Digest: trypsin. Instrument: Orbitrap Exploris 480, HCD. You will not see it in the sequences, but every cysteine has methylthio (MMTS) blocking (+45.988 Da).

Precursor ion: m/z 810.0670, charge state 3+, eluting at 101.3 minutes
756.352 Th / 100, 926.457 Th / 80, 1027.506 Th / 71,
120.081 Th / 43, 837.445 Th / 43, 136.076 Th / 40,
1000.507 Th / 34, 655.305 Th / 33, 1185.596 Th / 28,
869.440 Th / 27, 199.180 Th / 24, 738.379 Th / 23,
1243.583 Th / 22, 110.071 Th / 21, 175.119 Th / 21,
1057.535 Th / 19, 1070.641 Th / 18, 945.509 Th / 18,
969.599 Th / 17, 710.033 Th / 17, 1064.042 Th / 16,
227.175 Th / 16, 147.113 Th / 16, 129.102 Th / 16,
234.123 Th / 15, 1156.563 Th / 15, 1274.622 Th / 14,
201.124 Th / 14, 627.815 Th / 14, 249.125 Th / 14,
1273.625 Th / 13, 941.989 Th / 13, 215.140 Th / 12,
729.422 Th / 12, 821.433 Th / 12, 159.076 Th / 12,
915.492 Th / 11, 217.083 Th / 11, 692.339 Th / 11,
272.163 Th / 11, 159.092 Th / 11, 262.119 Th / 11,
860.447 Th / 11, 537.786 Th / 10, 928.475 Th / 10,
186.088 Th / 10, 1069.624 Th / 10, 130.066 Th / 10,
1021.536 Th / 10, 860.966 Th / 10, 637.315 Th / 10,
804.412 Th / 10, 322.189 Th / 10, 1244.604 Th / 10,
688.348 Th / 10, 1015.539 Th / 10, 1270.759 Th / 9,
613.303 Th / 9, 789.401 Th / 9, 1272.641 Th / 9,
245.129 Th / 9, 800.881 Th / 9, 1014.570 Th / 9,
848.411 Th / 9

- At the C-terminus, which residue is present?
  Residue: arginine (R).

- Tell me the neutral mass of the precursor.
  Taking the proton mass 1.00728 off the m/z and then multiplying by 3 gives 2427.179 Da.

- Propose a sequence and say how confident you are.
  TGLSIHEVYGQSETGITCAIFR
Estimated probability: 0.90

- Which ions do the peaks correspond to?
  y1 175.119 | y2 322.189 | y5 655.305 | y6 756.352 | y7 869.440 | y8 926.457 | y9 1027.506 | y10 1156.563 | y11 1243.583 | b2 159.076 | b3 272.163 | b7 738.379 | b8 837.445 | b9 1000.507 | b10 1057.535 | b11 1185.596 | b12 1272.641 | b12-H2O^2+ 627.815 | b13-H2O^2+ 692.339 | GQ internal 186.088 | LS internal 201.124 | IT internal 215.140 | SE internal 217.083 | imm(H) 110.071 | imm(F) 120.081 | imm(Y) 136.076

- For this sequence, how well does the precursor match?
  Error in ppm: +9.4 (calculated m/z 810.0594).

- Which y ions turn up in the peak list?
  y1, y2, y5, y6, y7, y8, y9, y10 and y11.

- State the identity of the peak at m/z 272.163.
  m/z 272.163 represents b3, namely the first 3 residues (TGL), charge 1+.

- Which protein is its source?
  medium-chain acyl-CoA ligase (Acsm1, A0A0G2K125), residues 439 to 460.